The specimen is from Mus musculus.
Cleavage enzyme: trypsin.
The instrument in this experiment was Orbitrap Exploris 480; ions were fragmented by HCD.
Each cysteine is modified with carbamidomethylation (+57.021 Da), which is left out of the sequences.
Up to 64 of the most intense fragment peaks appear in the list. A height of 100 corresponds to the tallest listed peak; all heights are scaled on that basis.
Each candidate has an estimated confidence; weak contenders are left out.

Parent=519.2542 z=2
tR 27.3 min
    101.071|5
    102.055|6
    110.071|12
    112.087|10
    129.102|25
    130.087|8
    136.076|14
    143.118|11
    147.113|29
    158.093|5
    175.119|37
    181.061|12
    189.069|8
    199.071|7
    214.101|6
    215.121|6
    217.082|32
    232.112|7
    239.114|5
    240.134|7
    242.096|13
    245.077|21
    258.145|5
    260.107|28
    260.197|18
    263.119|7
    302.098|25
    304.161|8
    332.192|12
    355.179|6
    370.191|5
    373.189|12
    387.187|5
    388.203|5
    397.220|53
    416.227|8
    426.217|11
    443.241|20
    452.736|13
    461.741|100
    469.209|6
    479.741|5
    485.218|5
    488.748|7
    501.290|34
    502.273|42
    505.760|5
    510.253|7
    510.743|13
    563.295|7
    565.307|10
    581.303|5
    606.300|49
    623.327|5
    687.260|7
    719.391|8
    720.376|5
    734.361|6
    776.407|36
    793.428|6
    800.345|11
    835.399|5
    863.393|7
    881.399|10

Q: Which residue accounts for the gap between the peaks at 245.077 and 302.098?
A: Spacing 57.021 -> glycine (G), residue mass 57.021.

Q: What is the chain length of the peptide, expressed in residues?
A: Residues: 8.

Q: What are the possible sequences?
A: DEGIYRER (99%)

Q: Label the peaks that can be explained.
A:
m/z 102.06: immonium E
m/z 112.09: immonium R-NH3
m/z 136.08: immonium Y
m/z 158.09: y(1)-NH3
m/z 175.12: y(1)
m/z 217.08: a(2)
m/z 245.08: b(2)
m/z 302.10: b(3)
m/z 304.16: y(2)
m/z 397.22: y(6)²⁺
m/z 443.24: y(3)-NH3
m/z 452.74: y(7)-H2O²⁺
m/z 461.74: y(7)²⁺
m/z 510.25: parent-H2O²⁺
m/z 510.74: parent-NH3²⁺
m/z 606.30: y(4)-NH3
m/z 623.33: y(4)
m/z 776.41: y(6)-NH3
m/z 793.43: y(6)
m/z 835.40: a(7)
m/z 863.39: b(7)

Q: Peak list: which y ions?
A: y1, y2, y4, y6 and y7.